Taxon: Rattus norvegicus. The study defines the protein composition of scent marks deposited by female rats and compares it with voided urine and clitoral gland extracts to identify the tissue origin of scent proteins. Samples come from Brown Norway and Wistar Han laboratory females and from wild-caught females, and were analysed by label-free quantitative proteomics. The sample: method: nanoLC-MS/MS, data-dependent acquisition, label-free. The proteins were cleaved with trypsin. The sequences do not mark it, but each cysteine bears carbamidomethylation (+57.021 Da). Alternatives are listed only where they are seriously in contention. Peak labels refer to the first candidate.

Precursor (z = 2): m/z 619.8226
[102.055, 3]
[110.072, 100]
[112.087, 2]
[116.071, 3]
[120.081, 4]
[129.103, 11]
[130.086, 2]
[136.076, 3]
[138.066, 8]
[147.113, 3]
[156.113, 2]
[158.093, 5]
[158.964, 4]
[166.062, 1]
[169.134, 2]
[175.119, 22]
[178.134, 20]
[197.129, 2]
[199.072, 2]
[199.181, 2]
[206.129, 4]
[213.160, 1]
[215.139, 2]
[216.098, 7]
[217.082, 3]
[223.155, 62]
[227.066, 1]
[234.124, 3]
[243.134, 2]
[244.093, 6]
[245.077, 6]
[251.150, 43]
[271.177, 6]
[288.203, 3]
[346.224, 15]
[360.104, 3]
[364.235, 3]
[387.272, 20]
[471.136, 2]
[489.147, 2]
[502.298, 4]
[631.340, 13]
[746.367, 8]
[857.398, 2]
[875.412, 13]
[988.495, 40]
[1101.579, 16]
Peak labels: 110.072 H immonium | 223.155 a2 | 251.150 b2 | 988.495 y8 | 175.119 y1 | 387.272 y3 | 1101.579 y9 | 346.224 b3-H2O | 631.340 y5 | 875.412 y7 | 746.367 y6 | 245.077 int ED | 271.177 y2-NH3 | 158.093 y1-NH3 | 502.298 y4 | 360.104 int DQ[+0.9840]D | 288.203 y2 | 364.235 b3 | 217.082 int ED-CO | 102.055 E immonium | 112.087 R-NH3 immonium | 243.134 int IE | 489.147 int EDQ[+0.9840]D | 215.139 int IE-CO | 857.398 y7-H2O | 227.066 int ED-H2O | 213.160 int VL
Likeliest peptide: HLIEDQ[+0.9840]DVLR 99%
Calculated mass: 1237.6303 Da; Explained intensity: 81%; Cleavages seen: 9 of 9; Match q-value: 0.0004; Organism: Rattus norvegicus; Precursor neutral mass: 1237.631 Da; Order not fixed by the main ion series: none